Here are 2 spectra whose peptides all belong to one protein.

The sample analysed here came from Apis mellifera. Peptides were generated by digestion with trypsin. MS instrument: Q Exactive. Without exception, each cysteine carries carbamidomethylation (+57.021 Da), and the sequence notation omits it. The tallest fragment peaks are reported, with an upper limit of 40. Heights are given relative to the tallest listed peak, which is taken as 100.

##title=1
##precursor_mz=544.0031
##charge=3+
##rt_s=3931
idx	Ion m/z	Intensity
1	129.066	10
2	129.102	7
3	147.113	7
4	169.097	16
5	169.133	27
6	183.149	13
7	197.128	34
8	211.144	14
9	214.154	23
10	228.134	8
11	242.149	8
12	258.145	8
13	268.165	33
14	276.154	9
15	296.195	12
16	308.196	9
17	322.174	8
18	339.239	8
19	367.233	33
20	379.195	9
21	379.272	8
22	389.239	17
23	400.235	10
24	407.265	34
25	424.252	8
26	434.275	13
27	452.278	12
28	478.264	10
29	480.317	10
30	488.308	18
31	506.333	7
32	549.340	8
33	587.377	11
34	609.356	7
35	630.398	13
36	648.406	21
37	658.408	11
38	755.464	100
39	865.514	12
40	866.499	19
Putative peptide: QIPLPVVQPAVVIEK (very strong, 99%)
Fragment ions: y1-18 (129.102), y1 (147.113), internal PA (169.097), internal PV-28 (169.133), internal IP-28 (183.149), internal PV (197.128), internal IP (211.144), a2 (214.154), internal VQ (228.134), b2 (242.149), y2-18 (258.145), internal PAV (268.165), y2 (276.154), internal PVV (296.195), internal PLP (308.196), b3-17 (322.174), internal PAVV (367.233), y3 (389.239), internal PLPV (407.265), internal PVVQ (424.252), b4-18 (434.275), internal PAVVI (480.317), y4 (488.308), internal PLPVV (506.333), b5 (549.340), y5 (587.377), internal PAVVIE (609.356), b6-18 (630.398), b6 (648.406), y6 (658.408), y7 (755.464), y8-18 (865.514), y8-17 (866.499)

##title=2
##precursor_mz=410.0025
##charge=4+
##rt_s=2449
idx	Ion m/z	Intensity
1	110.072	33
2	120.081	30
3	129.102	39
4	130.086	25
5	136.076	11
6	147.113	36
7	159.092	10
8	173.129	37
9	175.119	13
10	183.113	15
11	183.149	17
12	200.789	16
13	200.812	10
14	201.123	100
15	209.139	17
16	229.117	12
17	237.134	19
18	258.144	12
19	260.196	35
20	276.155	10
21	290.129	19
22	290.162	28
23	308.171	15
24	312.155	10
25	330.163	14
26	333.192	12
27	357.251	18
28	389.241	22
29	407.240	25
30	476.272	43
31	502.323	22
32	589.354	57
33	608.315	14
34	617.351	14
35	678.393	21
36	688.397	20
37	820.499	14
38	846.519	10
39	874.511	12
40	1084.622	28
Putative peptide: HVAVPVERPVPVPIK (very strong, 99%)
Fragment ions: H immonium (110.072), y1-18 (129.102), y1-17 (130.086), y1 (147.113), a2 (209.139), b2 (237.134), y2 (260.196), b3-18 (290.162), b3 (308.171), y3 (357.251), b4 (407.240), internal PVERPV (678.393), b10 (1084.622)

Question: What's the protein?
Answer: Tetra-peptide repeat homeobox protein 1 (100578625, A0A7M7GBH3).

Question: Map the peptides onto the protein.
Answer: HVAVPVERPVPVPIK (103-117), QIPLPVVQPAVVIEK (139-153).

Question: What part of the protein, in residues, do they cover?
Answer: 30 of 166 residues (18%).